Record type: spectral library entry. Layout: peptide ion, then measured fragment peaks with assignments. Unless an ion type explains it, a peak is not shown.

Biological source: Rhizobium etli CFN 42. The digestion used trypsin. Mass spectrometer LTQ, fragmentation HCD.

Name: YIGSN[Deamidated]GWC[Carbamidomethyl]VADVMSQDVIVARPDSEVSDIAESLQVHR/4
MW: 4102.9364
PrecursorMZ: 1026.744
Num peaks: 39
136.077 25 Imm-Y
159.093 20 Imm-W
175.120 36 y1
249.161 67 a2
277.156 25 b2
286.141 17 internal VAD
312.180 22 y2
331.127 16 internal SQD
334.178 10 b3
411.249 19 y3
446.171 14 internal SN[Deamidated]GW
462.168 13 internal MSQD
470.257 11 y8++
539.308 29 y4
652.392 24 y5
739.425 58 y6
779.340 9 b7
868.468 74 y7
939.507 100 y8
969.494 11 y17++
1005.012 25 y18++
1038.436 12 b9
1052.592 29 y9
1054.546 50 y19++
1111.089 54 y20++
1160.626 32 y21++
1167.620 14 y10
1218.137 46 y22++
1224.508 27 b11
1254.653 24 y11
1273.660 13 y23-NH3++
1282.169 28 y23++
1323.573 16 b12
1325.689 56 y24++
1391.206 50 y25++
1440.741 13 y26++
1498.258 16 y27++
1533.776 26 y28++
1569.799 10 y14
Chance of being right: 95%